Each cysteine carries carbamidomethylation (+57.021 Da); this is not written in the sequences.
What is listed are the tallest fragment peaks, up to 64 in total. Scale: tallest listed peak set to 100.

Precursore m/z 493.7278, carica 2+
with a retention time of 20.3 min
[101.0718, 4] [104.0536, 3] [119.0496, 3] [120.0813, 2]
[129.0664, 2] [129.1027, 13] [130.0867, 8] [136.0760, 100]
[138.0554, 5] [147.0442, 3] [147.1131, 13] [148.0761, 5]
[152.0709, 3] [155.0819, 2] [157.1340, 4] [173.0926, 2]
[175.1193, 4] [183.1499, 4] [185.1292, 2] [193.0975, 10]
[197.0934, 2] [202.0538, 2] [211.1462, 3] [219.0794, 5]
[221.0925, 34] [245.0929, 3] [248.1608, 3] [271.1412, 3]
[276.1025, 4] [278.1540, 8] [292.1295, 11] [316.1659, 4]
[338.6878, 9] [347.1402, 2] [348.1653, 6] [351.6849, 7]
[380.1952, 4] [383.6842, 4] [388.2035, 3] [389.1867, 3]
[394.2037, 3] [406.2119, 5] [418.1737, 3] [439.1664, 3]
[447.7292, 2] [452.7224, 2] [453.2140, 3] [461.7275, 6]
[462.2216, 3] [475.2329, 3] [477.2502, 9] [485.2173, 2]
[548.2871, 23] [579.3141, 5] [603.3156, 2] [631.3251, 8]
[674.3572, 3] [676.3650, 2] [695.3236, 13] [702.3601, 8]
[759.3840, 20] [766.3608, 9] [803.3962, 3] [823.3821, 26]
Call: YGAM[+15.9949]AAQMK 99%
Mods: oxidation on M4 | Calculated mass: 985.4361 Da | Share of listed intensity explained: 80% | Bonds covered: 8 of 8 | From protein: NAD(P)H dehydrogenase (quinone) (AXG93_1913s1930, A0A176WKF2) | Taxon: Marchantia polymorpha
Fragment annotation: 147.1131 (y1), 278.1540 (y2), 406.2119 (y3), 477.2502 (y4), 548.2871 (y5), 695.3236 (y6), 348.1653 (y6^2), 766.3608 (y7), 383.6842 (y7^2), 823.3821 (y8), 221.0925 (b2), 292.1295 (b3), 439.1664 (b4), 129.1027 (y1-H2O), 130.0867 (y1-NH3), 388.2035 (y3-H2O), 389.1867 (y3-NH3), 631.3251 (y6-CH4SO), 316.1659 (y6-CH4SO^2), 702.3601 (y7-CH4SO), 351.6849 (y7-CH4SO^2), 759.3840 (y8-CH4SO), 193.0975 (a2), 461.7275 (prec-CH4SO^2), 485.2173 (prec-NH3^2), 129.0664 (internal GA), 219.0794 (internal AM[+15.9949]), 271.1412 (internal AAQ), 276.1025 (internal GAM[+15.9949]), 347.1402 (internal GAM[+15.9949]A), 418.1737 (internal M[+15.9949]AAQ), 101.0718 (imm. Q), 104.0536 (imm. M), 136.0760 (imm. Y)

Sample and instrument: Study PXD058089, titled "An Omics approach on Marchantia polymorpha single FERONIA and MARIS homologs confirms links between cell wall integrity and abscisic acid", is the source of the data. Sampled organism(s): Marchantia polymorpha. The sample: run type: fraction series; material: thallus with rhizoids; pooled conditions: Tak-1, Tak-2, Mpfer-1, Mpmri-1; extract: strong cation exchange fractionation; fraction: SCX fraction 5. Peptides were produced with trypsin as the protease. Acquisition: HCD on Q Exactive Plus.